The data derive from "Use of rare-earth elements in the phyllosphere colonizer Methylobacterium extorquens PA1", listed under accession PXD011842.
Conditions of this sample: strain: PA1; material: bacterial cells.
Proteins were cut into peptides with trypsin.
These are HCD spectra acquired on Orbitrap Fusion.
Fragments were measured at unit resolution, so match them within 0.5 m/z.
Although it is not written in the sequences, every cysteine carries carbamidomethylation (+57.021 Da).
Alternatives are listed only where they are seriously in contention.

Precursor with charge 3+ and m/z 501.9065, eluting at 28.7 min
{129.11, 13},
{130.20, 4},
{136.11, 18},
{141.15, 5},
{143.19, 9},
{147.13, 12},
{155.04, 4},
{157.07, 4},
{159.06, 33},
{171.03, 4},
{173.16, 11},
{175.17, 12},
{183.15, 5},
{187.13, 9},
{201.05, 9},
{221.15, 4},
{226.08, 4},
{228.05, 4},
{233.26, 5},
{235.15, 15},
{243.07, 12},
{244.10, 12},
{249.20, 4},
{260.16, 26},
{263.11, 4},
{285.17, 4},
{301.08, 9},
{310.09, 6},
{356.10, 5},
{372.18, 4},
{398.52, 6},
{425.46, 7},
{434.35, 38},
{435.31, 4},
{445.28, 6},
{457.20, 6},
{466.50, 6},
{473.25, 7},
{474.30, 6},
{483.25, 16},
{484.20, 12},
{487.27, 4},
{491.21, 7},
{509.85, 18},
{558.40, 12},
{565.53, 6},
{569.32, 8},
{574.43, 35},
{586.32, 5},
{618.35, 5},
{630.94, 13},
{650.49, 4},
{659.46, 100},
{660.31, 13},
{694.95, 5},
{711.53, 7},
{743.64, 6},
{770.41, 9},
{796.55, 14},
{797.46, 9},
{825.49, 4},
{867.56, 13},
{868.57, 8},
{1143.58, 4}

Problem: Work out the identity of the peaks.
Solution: 175.17 (y1 +R), 491.21 (y4 +SND), 445.28 (y7^2 +REI), 509.85 (y8^2 +E), 574.43 (y9^2 +E), 630.94 (y10^2 +L), 659.46 (y11^2 +G), 694.95 (y12^2 +A), 187.13 (b2 +DA), 244.10 (b3 +G), 157.07 (y1-18), 473.25 (y4-18), 586.32 (y5-18), 226.08 (b3-18), 159.06 (a2)

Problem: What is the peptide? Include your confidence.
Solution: {"DAGLEEREISNDR": "99%"}

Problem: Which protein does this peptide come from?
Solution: 3-oxoacyl-[acyl-carrier-protein] synthase 1 (BK022_06490, A0A1S1P8F4), residues 85 to 97 (not unique: other genes encoding it, 1).

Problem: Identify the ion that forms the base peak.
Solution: The peak at m/z 659.46 is assigned to y11^2, which represents the last 11 residues (GLEEREISNDR), charge 2+.

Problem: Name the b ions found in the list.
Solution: b2 and b3.